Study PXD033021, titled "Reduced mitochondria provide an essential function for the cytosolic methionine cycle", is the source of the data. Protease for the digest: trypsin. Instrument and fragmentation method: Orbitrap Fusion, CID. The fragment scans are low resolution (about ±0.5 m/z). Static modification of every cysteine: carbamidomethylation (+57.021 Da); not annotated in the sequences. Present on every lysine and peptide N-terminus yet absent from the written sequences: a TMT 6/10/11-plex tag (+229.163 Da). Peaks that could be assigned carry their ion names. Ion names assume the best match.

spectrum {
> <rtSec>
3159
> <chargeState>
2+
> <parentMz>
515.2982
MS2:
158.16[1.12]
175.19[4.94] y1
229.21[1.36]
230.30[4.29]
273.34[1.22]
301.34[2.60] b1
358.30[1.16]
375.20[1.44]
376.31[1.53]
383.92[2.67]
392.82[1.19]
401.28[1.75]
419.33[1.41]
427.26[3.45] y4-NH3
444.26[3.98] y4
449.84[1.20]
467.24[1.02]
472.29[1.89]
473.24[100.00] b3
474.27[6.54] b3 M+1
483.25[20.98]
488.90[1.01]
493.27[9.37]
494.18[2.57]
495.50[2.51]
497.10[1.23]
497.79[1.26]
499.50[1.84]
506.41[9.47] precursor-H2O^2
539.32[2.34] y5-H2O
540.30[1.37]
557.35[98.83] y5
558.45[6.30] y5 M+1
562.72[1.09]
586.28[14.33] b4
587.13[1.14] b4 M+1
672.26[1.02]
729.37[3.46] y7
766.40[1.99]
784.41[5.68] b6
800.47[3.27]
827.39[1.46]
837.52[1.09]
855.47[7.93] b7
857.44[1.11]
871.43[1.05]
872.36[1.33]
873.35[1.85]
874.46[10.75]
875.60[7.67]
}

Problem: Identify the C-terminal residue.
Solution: Arginine, R.

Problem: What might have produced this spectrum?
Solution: AGDLPTAR, almost certain

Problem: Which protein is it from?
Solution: Pre-mRNA-processing factor 6 (PAPYR_10087, A0ABQ8U9I2), residues 293 to 300.

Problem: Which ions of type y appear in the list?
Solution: y1, y4, y5 and y7.